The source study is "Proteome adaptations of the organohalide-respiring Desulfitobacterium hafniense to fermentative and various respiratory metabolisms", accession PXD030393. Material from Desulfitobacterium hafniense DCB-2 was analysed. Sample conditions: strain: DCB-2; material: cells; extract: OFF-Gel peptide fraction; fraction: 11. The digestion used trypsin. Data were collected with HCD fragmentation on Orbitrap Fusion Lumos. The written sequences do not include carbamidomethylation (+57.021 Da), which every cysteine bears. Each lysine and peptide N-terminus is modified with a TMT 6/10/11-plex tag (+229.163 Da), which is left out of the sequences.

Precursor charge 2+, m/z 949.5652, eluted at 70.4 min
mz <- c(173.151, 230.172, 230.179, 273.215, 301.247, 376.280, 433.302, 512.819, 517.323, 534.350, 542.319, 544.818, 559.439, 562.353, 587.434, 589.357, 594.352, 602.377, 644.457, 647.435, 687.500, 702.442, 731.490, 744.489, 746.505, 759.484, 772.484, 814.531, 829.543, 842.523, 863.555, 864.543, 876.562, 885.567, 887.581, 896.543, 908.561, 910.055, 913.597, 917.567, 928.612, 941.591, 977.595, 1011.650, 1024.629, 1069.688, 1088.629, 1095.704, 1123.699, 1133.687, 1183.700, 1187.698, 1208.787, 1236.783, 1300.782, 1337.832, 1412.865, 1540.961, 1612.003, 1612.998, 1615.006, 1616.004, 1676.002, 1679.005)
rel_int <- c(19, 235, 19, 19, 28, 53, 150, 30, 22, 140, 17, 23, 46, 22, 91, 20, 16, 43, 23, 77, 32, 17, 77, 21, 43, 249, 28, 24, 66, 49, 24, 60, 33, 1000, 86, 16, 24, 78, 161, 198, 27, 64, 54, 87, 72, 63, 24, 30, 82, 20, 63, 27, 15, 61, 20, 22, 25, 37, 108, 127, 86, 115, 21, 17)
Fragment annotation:
* 376.280 = y1 +K
* 433.302 = y2 +G
* 534.350 = y3 +T
* 647.435 = y4 +I
* 746.505 = y5 +V
* 587.434 = b1 +K
* 644.457 = b2 +G
* 759.484 = b3 +D
* 517.323 = y3-17
* 829.543 = y6-64
* 928.612 = y7-64
* 842.523 = b4-64
* 941.591 = b5-64
* 1088.629 = b6-64
* 1187.698 = b7-64
* 1300.782 = b8-64
* 559.439 = a1
* 731.490 = a3
* 917.567 = p-64^2
* 230.172 = whole tag
Match: KGDM(ox)VM(ox)VITGK
Confidence in the match: confident
Molecular formula: C74[13C]12H151N16[15N]3O23S2
Theoretical neutral mass: 1897.0985 Da
Cleavages seen: 8 of 10
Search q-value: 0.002
From protein: Large ribosomal subunit protein uL24 (rplX, Q250M1)
Position in protein: 12-22
Neutral mass: 1897.116 Da
Order taken from the database: M4-M6